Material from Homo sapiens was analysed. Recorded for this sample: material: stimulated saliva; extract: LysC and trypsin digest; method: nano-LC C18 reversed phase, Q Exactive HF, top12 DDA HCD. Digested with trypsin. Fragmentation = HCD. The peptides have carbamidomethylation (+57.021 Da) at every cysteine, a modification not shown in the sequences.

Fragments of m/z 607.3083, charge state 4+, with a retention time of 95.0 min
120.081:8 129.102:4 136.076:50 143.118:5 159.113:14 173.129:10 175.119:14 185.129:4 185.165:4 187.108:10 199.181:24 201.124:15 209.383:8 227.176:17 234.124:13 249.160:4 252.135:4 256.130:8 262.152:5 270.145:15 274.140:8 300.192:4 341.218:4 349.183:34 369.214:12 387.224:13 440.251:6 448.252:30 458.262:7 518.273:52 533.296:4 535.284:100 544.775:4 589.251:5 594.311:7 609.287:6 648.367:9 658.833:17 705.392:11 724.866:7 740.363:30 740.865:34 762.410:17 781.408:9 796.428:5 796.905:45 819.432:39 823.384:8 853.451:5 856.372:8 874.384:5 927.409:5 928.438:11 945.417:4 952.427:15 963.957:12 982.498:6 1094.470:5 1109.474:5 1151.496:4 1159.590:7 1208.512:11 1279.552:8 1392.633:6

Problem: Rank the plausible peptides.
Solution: ISSVLAGGSCRAPSTYGGGLSVSSR
Chance of being right: 99%

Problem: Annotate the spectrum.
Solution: 175.119 y1, 262.152 y2, 349.183 y3, 448.252 y4, 535.284 y5, 648.367 y6, 705.392 y7, 762.410 y8, 819.432 y9, 982.498 y10, 928.438 y19(2+), 963.957 y20(2+), 201.124 b2, 387.224 b4, 544.775 b11(2+), 1159.590 b12, 270.145 b3-H2O, 369.214 b4-H2O, 173.129 a2, 159.113 int SV-CO, 185.129 int LA, 187.108 int SV, 256.130 int APS, 274.140 int SSV, 300.192 int SVL, 341.218 int VLAG, 136.076 imm. Y